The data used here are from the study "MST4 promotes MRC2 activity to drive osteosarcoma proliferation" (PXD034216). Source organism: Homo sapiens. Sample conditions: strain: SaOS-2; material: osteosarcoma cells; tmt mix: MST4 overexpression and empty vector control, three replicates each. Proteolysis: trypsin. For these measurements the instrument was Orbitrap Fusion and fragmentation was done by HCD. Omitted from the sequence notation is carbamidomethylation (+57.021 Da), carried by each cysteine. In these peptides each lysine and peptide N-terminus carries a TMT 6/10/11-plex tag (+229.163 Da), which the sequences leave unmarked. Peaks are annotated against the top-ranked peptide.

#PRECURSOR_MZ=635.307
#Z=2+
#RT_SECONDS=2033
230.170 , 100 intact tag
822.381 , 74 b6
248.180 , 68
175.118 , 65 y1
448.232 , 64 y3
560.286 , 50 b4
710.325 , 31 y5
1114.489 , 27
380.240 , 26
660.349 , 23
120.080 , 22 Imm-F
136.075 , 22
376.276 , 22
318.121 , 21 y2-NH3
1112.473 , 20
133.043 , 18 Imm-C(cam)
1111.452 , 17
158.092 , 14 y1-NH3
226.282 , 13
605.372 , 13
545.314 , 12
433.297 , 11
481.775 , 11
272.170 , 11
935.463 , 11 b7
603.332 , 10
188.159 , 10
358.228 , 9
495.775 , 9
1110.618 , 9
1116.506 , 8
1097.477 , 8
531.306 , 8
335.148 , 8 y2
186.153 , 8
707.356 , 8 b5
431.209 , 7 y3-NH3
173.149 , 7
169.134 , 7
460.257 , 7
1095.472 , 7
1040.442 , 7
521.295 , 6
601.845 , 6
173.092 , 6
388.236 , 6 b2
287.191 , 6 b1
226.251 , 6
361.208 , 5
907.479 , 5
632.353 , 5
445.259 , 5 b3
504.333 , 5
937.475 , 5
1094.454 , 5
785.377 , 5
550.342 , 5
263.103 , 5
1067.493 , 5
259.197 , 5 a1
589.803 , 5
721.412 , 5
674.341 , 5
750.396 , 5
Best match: GTGDFDLCR
ID confidence: confident, 99%
PTMs: only the fixed ones
Elemental formula: C50[13C]4H85N14[15N]O18S
Theoretical neutral mass: 1268.6022 Da
Explained intensity: 51%
Backbone bonds with an ion: 8 of 8
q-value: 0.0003
From protein: Ectonucleoside triphosphate diphosphohydrolase 4 (ENTPD4, Q9Y227)
Taxon: Homo sapiens
Precursor neutral mass: 1268.599 Da
Residues the ladder does not order: none